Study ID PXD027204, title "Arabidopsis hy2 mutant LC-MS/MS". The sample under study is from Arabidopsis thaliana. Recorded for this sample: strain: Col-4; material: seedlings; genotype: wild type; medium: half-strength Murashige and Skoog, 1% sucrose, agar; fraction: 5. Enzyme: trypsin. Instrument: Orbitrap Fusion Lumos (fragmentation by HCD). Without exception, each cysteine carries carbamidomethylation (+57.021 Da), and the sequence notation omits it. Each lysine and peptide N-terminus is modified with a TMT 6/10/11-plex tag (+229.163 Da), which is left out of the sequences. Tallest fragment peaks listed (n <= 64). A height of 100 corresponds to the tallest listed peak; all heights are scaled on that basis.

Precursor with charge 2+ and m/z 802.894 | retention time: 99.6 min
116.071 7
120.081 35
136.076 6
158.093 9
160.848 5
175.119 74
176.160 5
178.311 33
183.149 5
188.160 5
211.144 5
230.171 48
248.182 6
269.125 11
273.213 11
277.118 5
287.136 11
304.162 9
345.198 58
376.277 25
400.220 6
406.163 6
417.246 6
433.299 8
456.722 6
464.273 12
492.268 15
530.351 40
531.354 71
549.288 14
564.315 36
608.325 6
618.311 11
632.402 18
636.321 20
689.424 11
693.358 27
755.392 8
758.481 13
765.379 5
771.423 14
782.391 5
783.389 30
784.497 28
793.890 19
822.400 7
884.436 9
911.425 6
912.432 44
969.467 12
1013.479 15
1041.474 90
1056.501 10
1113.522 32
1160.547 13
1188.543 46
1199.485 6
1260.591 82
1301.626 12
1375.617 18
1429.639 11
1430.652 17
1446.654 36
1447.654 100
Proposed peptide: DFGSFEEFLER 0.99
PTMs: only the fixed ones
Elemental formula: C71[13C]4H106N15[15N]O23
Calculated monoisotopic mass: 1603.7721 Da
Backbone bonds with an ion: 10 of 10
Neutral mass: 1603.773 Da
Order not fixed by the main ion series: none
Labelled peaks: {"y1 +R": 175.119, "y2 +E": 304.162, "y3 +L": 417.246, "y4 +F": 564.315, "y5 +E": 693.358, "y6 +E": 822.400, "y7 +F": 969.467, "y8 +S": 1056.501, "y9 +G": 1113.522, "y10 +F": 1260.591, "b1 +D": 345.198, "b2 +F": 492.268, "b3 +G": 549.288, "b4 +S": 636.321, "b5 +F": 783.389, "b6 +E": 912.432, "b7 +E": 1041.474, "b8 +F": 1188.543, "b9 +L": 1301.626, "y1-17": 158.093, "y2-17": 287.136, "y3-17": 400.220, "b4-18": 618.311, "b5-18": 765.379, "a2": 464.273, "a4": 608.325, "a5": 755.392, "a6": 884.436, "a7": 1013.479, "a8": 1160.547, "parent-18^2": 793.890, "internal FE": 277.118, "internal FEE": 406.163, "immonium F": 120.081, "cleaved tag": 230.171}